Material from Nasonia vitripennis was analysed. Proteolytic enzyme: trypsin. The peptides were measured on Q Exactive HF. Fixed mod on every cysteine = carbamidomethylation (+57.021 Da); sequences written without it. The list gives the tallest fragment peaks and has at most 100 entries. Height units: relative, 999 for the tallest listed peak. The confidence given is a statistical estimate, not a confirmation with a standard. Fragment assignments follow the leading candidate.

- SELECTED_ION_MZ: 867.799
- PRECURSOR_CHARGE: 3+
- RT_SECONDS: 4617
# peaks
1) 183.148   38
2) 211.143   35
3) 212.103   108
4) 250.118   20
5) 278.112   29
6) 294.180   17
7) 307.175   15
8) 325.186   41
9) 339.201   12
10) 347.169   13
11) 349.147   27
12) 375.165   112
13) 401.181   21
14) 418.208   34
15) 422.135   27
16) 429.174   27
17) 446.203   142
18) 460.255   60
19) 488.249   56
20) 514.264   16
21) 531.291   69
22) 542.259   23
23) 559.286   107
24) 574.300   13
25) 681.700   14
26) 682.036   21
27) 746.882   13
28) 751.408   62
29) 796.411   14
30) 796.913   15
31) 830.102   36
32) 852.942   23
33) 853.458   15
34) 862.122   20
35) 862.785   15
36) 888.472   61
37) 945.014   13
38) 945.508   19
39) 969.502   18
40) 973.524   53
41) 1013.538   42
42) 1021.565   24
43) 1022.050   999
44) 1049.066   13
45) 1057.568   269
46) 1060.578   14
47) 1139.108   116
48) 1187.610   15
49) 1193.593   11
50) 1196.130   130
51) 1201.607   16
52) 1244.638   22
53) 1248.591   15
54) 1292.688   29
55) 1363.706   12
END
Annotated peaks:
mz,ion
751.41,y6
746.88,y13^2+
796.41,y14^2+ +V
888.47,y16^2+ +AI
945.01,y17^2+ +L
973.52,y18^2+ +G
1022.05,y19^2+ +P
1057.57,y20^2+ +A
1139.11,y21^2+ +Y
1196.13,y22^2+ +N
1244.64,y23^2+ +P
830.10,y23^3+
211.14,b2 +LP
325.19,b3 +N
488.25,b4 +Y
559.29,b5 +A
969.50,b19^2+
1248.59,y11-NH3
1013.54,y19-NH3^2+
1187.61,y22-NH3^2+
307.18,b3-H2O
542.26,b5-NH3
183.15,a2
460.26,a4
531.29,a5
862.12,precursor-NH3^3+
212.10,int(PN)
250.12,int(NY-CO)
278.11,int(NY)
339.20,int(APGL)
349.15,int(NYA)
375.17,int(PNY)
446.20,int(PNYA)
796.91,y14^2+ M+1
945.51,y17^2+ M+1
Likeliest peptide: LPNYAPGLAIVQVGGREDSNVYIR
How sure: confident, 99%
PTMs: none
Chemical formula: C116H185N33O35
Monoisotopic mass: 2600.3711 Da
Matched intensity: 88%
Measured neutral mass: 2600.375 Da
Stretches of unproven order: A9-I10, Q12-D18, N20-R24